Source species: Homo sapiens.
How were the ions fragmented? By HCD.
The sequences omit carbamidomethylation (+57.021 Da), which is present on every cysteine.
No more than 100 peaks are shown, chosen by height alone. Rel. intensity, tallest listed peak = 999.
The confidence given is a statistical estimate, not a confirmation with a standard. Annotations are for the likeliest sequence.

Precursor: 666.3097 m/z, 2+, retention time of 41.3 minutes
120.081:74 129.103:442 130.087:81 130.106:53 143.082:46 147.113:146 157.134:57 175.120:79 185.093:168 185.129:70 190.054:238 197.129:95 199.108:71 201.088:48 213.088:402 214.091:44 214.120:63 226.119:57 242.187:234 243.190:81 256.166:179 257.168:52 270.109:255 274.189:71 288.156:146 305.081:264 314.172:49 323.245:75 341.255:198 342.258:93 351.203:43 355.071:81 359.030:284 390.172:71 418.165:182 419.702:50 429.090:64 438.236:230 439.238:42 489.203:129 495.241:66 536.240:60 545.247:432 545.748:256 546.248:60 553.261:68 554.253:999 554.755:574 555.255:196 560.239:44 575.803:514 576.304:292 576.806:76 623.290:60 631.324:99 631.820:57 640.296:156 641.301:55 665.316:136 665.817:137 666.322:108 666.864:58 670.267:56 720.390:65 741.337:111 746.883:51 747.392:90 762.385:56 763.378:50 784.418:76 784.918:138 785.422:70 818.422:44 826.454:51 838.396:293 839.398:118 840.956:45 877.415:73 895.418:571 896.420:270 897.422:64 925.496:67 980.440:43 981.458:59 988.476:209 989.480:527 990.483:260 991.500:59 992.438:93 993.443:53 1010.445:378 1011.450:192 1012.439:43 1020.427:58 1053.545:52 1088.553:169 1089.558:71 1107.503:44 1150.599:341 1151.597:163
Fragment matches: 120.081 (F immonium); 129.103 (y1-H2O); 130.087 (y1-NH3); 130.106 (y1-H2O isotope); 147.113 (y1); 197.129 (a2); 270.109 (internal-PDG); 351.203 (y3); 419.702 (y8^2); 438.236 (y4); 439.238 (y4 isotope); 536.240 (y5-NH3); 545.247 (y11-H2O^2); 545.748 (y11-H2O^2 isotope); 546.248 (y11-H2O^2 2nd isotope); 553.261 (y5); 554.253 (y11^2); 554.755 (y11^2 isotope); 555.255 (y11^2 2nd isotope); 640.296 (y6); 641.301 (y6 isotope); 741.337 (y7); 838.396 (y8); 839.398 (y8 isotope); 877.415 (y9-H2O); 895.418 (y9); 896.420 (y9 isotope); 897.422 (y9 2nd isotope); 992.438 (y10-H2O); 993.443 (y10-H2O isotope); 1010.445 (y10); 1011.450 (y10 isotope); 1020.427 (b11-H2O); 1107.503 (y11)
Interpretation: (pyro)-QIPDGPTSDSGFK (99%)
Mods: cyclisation to pyroglutamate on the N-terminus; Chemical formula: C58H86N14O22; Precursor mass error: +0.6 ppm; Backbone bonds with an ion: 10 of 12; Source protein: Importin-9 (IPO9, Q96P70); Taxon: Homo sapiens; Observed mass: 1330.605 Da; Residues whose order the peaks leave open: Q1-I2, G11-F12